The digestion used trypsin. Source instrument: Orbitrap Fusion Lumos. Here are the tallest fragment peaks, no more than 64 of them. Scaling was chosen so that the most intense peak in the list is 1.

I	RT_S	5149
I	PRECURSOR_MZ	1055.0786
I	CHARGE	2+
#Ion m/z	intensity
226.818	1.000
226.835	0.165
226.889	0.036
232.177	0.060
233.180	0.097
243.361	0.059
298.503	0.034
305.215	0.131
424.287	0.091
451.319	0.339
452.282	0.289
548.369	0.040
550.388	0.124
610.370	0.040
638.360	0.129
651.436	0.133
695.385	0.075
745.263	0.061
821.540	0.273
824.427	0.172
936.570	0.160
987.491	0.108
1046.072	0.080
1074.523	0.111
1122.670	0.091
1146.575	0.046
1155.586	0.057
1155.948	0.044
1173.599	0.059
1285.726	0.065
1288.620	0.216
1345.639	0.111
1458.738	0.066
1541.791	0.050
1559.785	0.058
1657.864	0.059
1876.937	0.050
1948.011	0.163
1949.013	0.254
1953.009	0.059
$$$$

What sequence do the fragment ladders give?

The 2+ precursor at m/z 1055.0786 corresponds to a neutral mass of 2108.143 Da.

The y-ion series, read from the C-terminus, with a start of 19.018 (water plus a proton):
y1 451.319: +432.301 = K(+304.21)
y2 550.388: +99.069 = V
y3 651.436: +101.048 = T
y5 821.540: +170.104 = a gap that could be A + V, or G + L/I
y6 936.570: +115.030 = D
y8 1122.670: +186.100 = a gap that could be S + V
y9 1285.726: +163.056 = Y
y(n) 1657.864: +372.138 = an unresolved gap
Between the last y ion and the whole peptide (MH+): 451.29 = F with the terminal +304.21

b series, read from the N-terminus, beginning at a proton (1.007):
b1 452.282: +451.275 = F with the terminal +304.21
b2 638.360: +186.078 = W
b3 695.385: +57.025 = G
b4 824.427: +129.042 = E
b5 987.491: +163.064 = Y
b6 1074.523: +87.032 = S
b7 1173.599: +99.076 = V
b8 1288.620: +115.021 = D
b9 1345.639: +57.019 = G
b10 1458.738: +113.099 = L/I
b11 1559.785: +101.047 = T
The gap from the last b ion to the whole peptide (MH+, less water) is 531.35, which corresponds to a gap that could be K(+304.21) + V

The matched peptide reads (tmtpro)-FWGEYSVDGLTVK(tmtpro) and has a calculated mass of 2108.144 Da. The masses do not tell L from I, so that choice is not read from the ladders.

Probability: 99%
Peak labels:
451.319,y1
550.388,y2
651.436,y3
821.540,y5
936.570,y6
1122.670,y8
1285.726,y9
1657.864,y12
452.282,b1
638.360,b2
695.385,b3
824.427,b4
987.491,b5
1074.523,b6
1173.599,b7
1288.620,b8
1345.639,b9
1458.738,b10
1559.785,b11
1155.586,b7-H2O
424.287,a1
610.370,a2
1046.072,p-H2O^2+
305.215,cleaved tag